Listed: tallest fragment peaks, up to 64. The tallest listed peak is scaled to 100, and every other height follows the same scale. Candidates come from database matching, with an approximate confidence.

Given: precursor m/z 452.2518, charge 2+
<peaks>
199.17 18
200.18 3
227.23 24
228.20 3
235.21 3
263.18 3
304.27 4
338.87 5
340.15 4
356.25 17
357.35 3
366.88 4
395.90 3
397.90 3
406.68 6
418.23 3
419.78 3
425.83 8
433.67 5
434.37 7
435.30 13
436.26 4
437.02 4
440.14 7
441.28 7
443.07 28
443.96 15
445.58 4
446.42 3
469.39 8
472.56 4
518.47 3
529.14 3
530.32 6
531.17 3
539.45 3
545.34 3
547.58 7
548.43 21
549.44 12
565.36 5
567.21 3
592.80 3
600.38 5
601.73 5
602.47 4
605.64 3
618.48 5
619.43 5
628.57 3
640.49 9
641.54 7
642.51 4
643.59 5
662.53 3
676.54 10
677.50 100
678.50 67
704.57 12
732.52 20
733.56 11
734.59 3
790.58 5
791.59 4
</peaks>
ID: LLELMER [confident, 98%]
Molecular formula: C39H70N10O12S; Theoretical neutral mass: 902.4895 Da; Share of listed intensity explained: 40%; Bonds covered: 5 of 6; Residues the ladder does not order: E6-R7
Assignments: 304.27: y2 | 435.30: y3 | 548.43: y4 | 677.50: y5 | 790.58: y6 | 227.23: b2 | 356.25: b3 | 469.39: b4 | 600.38: b5 | 418.23: y3-NH3 | 530.32: y4-H2O | 199.17: a2 | 357.35: b3 M+1 | 436.26: y3 M+1 | 531.17: y4-H2O M+1

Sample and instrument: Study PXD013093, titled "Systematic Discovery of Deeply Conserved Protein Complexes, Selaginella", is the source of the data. organism=Selaginella moellendorffii. Experimental condition: run type: fraction series; material: green tissue; extract: native protein extract, size exclusion chromatography; fraction: SEC fraction 26. Peptides were produced with trypsin as the protease. Recorded on Orbitrap Fusion Lumos. Fragment m/z values are accurate only to about 0.5.